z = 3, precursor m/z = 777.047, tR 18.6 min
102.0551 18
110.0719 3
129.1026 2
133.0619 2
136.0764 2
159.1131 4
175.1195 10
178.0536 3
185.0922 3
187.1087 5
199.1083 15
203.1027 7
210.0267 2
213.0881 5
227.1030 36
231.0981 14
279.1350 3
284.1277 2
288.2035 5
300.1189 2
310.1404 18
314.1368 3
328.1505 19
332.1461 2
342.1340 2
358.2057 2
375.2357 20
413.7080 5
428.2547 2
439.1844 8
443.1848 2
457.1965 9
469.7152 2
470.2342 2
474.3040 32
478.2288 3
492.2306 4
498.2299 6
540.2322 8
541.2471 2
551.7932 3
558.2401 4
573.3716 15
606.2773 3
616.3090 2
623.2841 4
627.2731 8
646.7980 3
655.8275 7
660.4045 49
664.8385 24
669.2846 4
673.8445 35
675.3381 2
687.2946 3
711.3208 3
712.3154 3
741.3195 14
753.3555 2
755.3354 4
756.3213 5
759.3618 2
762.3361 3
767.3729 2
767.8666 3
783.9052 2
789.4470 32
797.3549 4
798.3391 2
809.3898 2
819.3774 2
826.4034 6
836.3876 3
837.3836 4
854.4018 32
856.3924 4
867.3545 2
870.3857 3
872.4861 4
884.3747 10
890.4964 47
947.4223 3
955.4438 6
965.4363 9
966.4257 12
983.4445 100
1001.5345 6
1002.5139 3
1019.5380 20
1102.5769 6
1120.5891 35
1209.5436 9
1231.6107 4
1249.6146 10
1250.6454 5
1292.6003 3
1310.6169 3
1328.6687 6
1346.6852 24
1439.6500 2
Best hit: VSSSHENLEPETETESVVSLR
Confidence in the match: 0.99
Monoisotopic mass: 2328.1081 Da; Explained intensity: 84%; Bond coverage: 17 of 20; Taxon: Homo sapiens; Neutral mass: 2328.119 Da
Assigned peaks:
- 175.12: y1
- 288.20: y2
- 375.24: y3
- 474.30: y4
- 573.37: y5
- 660.40: y6
- 789.45: y7
- 890.50: y8
- 1019.54: y9
- 1120.59: y10
- 1249.61: y11
- 1346.69: y12
- 673.84: y12++
- 187.11: b2
- 498.23: b5
- 627.27: b6
- 314.14: b6++
- 741.32: b7
- 854.40: b8
- 983.44: b9
- 492.23: b9++
- 1209.54: b11
- 358.21: y3-NH3
- 872.49: y8-H2O
- 1001.53: y9-H2O
- 1002.51: y9-NH3
- 1102.58: y10-H2O
- 551.79: y10-H2O++
- 1231.61: y11-H2O
- 616.31: y11-H2O++
- 1328.67: y12-H2O
- 664.84: y12-H2O++
- 836.39: b8-H2O
- 837.38: b8-NH3
- 965.44: b9-H2O
- 966.43: b9-NH3
- 646.80: b12-H2O++
- 711.32: b13-H2O++
- 762.34: b14-NH3++
- 159.11: a2
- 470.23: a5
- 826.40: a8
- 955.44: a9
- 199.11: EP-CO internal
- 203.10: ET-CO internal
- 213.09: ET-H2O internal
- 227.10: EP internal
- 231.10: ET internal
- 310.14: PET-H2O internal
- 328.15: PET internal
- 332.15: TET internal
- 457.20: EPET internal
- 558.24: PETET internal
- 102.06: immonium E
- 110.07: immonium H

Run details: The biological material was derived from Homo sapiens. Recorded for this sample: strain: HEK293; material: cells; genotype: BAG3-FLAG + CaMKIIδ(D-S)-Myc overexpression; extract: anti-FLAG immunoprecipitate, BAG3 gel band, trypsin digest. The protease used was trypsin. Acquisition details: instrument Q Exactive, fragmentation HCD.